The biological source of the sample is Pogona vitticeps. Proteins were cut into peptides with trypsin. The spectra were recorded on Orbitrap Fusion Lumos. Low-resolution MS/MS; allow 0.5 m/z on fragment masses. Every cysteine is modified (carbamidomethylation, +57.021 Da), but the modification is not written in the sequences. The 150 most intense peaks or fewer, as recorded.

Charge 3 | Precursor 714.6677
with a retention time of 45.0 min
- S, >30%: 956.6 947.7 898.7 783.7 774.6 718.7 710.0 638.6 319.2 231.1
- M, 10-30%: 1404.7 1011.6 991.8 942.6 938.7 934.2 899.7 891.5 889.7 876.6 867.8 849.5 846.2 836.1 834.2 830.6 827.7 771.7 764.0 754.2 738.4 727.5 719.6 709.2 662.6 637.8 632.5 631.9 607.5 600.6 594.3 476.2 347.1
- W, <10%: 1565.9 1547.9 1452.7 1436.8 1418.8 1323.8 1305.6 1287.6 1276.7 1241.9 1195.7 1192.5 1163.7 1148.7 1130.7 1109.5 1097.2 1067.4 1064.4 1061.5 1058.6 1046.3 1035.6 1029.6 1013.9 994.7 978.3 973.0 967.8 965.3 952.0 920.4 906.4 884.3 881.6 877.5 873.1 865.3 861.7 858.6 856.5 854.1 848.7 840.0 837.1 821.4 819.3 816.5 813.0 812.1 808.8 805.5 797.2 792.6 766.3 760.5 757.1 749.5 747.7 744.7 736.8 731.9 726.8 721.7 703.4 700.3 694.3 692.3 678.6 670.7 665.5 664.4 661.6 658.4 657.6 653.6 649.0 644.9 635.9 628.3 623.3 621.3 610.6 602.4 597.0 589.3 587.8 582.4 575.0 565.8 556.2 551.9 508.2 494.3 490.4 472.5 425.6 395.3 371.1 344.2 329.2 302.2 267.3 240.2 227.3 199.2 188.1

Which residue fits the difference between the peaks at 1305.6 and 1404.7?
The observed gap, 99.1, agrees with the residue mass of valine (V), 99.1.

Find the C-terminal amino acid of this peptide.
D = aspartate.

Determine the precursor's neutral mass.
It is 2140.981 Da, since (m/z − 1.00728) × 3 gives that value.

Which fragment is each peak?
y2 at 231.1; y3 at 344.2; y6 at 738.4; y13++ at 754.2; y14++ at 834.2; y15++ at 898.7; y16++ at 991.8; b2 at 347.1; b3 at 476.2; b8 at 1064.4; b9 at 1192.5; b10 at 1305.6; b11 at 1404.7; b12++ at 771.7; b13++ at 836.1; b14+++ at 600.6; b15++ at 956.6; b16+++ at 670.7; b8-H2O at 1046.3; b15-H2O++ at 947.7; a2 at 319.2

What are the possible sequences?
CWECGAHYKLVHEKIPD
Confidence in the match: very high
Could also be: -

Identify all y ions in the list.
y2, y3, y6, y13, y14, y15 and y16.